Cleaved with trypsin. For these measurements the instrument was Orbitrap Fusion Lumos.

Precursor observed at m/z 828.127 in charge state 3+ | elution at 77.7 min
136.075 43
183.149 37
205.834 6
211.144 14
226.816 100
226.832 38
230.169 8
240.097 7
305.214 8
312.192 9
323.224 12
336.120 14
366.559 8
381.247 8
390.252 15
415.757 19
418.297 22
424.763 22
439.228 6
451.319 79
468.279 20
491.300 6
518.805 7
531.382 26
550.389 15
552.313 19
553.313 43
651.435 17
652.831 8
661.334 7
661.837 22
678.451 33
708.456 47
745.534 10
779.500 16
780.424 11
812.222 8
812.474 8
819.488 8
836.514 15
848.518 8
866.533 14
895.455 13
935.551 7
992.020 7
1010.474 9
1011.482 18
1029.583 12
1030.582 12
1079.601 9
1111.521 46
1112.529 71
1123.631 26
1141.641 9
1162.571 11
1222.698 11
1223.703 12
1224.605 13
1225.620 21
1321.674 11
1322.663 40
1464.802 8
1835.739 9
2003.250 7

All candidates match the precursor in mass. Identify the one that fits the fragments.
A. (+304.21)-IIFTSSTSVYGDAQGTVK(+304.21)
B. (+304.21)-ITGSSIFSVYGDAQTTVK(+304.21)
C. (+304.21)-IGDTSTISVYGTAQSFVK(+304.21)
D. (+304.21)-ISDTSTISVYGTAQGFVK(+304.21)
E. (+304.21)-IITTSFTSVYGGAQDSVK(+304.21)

(+304.21)-IIFTSSTSVYGDAQGTVK(+304.21), labeled A.

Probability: 99%
Peak labels: immonium Y = 136.08, whole tag = 305.21, internal YGD = 336.12, b1 = 418.30, y1 = 451.32, b2 = 531.38, y2 = 550.39, y3 = 651.44, b3 = 678.45, y4 = 708.46, b4 = 779.50, y5-NH3 = 819.49, y5 = 836.51, b5-H2O = 848.52, b5 = 866.53, b6-H2O = 935.55, y8 = 1079.60, b8-H2O = 1123.63, b8 = 1141.64, b9-H2O = 1222.70, b9-H2O 13C = 1223.70